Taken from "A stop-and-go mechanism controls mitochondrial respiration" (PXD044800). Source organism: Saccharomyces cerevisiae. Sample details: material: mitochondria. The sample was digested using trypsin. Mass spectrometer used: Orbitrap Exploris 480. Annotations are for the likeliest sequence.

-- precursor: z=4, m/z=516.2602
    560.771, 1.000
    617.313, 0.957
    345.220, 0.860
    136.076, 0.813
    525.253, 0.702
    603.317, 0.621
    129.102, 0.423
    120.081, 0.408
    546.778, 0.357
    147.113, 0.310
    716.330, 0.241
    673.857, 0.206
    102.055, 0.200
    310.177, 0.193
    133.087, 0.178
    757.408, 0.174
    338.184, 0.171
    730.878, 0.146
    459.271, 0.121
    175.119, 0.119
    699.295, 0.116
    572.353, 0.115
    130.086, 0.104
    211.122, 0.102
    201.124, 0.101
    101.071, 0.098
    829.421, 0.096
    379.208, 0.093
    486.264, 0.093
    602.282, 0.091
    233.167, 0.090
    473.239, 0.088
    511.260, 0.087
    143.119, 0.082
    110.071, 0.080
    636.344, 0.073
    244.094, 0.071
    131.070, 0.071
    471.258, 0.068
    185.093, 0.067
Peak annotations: y1 +K at 147.113 | y2 +Y at 310.177 | y3 +Y at 473.239 | y4 +E at 602.282 | y5 +N at 716.330 | y6 +L at 829.421 | b4 at 486.264 | b6++ +DR at 379.208 | b8++ +YE at 525.253 | b9++ +A at 560.771 | b10++ +L at 617.313 | b11++ +L at 673.857 | b12++ +N at 730.878 | y1-H2O at 129.102 | y1-NH3 at 130.086 | y5-NH3 at 699.295 | int(NE) at 244.094 | imm. E at 102.055 | imm. Y at 136.076
Interpretation: TLRDDRYEALLNEYYK (prob. 99%)
Molecular formula: C92H140N24O30
Calculated mass: 2061.0167 Da
Explained intensity: 60%
Bond coverage: 10 of 15
Protein: Altered inheritance of mitochondria protein 36, mitochondrial (AIM36, Q03798)
Measured neutral mass: 2061.012 Da